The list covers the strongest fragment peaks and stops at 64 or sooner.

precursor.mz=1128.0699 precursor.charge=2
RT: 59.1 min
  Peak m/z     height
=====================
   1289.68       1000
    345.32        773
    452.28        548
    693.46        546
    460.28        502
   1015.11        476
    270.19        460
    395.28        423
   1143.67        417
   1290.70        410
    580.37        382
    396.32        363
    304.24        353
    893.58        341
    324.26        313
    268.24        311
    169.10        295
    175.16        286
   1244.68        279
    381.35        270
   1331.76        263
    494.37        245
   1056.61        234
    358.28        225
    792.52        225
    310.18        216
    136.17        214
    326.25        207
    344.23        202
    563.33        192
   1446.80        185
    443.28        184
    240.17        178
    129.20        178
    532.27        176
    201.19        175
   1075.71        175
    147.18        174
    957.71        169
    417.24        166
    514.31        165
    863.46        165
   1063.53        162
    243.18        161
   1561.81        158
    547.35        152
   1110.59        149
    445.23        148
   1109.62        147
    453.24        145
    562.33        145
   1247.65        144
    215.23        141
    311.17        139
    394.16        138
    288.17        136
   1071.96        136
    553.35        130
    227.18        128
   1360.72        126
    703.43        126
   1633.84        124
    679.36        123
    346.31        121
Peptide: [+42.0106]-ALPAVQGSSLPESIC[+57.0215]GVKDER
Confidence: 99%
Molecular formula: C95H159N27O34S | Theoretical neutral mass: 2254.1263 Da | Intensity explained: 29% | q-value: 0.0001 | Protein: Serine protease (A0A913Y9M2)
Assignments:
175.16: y1
304.24: y2
547.35: y4
703.43: y6
863.46: y7
1063.53: y9
1289.68: y11
1633.84: y15
1015.11: y19++
227.18: b2
324.26: b3
395.28: b4
494.37: b5
679.36: b7
957.71: y18-H2O++
1290.70: y11 isotope

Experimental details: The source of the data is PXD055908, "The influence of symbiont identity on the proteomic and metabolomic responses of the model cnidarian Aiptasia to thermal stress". Sample species: Exaiptasia diaphana. Recorded for this sample: material: host tissue fraction (symbionts removed). The protease here was trypsin. The fragmentation method was HCD, and the measurements were made on Orbitrap Fusion Lumos. Fragment tolerance: 0.5 m/z.